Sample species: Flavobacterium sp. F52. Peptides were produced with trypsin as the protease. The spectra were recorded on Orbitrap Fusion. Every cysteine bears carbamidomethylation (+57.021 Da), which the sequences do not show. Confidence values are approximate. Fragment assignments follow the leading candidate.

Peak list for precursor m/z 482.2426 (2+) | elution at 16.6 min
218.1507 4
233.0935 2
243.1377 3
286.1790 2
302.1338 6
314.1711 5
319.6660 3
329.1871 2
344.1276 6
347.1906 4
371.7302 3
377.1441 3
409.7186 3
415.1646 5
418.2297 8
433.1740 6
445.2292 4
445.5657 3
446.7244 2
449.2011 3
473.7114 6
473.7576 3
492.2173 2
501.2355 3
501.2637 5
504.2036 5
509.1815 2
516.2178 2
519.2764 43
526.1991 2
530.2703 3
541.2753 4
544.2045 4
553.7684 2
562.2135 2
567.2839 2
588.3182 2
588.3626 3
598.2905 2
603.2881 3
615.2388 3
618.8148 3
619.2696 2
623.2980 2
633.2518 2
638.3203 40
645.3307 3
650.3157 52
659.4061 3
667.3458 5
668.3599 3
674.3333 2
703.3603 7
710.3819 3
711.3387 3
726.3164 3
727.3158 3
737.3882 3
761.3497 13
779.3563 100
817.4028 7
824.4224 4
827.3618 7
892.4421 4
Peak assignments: 218.1507 [y(2) +AK] | 347.1906 [y(3) +E] | 418.2297 [y(4) +A] | 519.2764 [y(5) +T] | 650.3157 [y(6) +M] | 779.3563 [y(7) +E] | 892.4421 [y(8) +L] | 446.7244 [y(8)²⁺] | 314.1711 [b(3) +ALE] | 329.1871 [y(3)-H2O] | 501.2637 [y(5)-H2O] | 761.3497 [y(7)-H2O] | 286.1790 [a(3)] | 233.0935 [int. MT] | 302.1338 [int. TAE] | 433.1740 [int. EMTA]
Peptide: ALEMTAEAK (confidence 99%)
Modified residues: none
Elemental formula: C40H70N10O15S
Theoretical neutral mass: 962.4743 Da
Matched intensity: 57%
Bonds covered: 7 of 8
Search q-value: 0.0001
Order not fixed by the main ion series: A8-K9
Probable co-eluting peptide: IPLNGQSVPHEQK, 3+, precursor 482.93. Ions: 541.2753 [y(4)] | 638.3203 [y(5)] | 710.3819 [b(7)] | 737.3882 [y(6)] | 824.4224 [y(7)]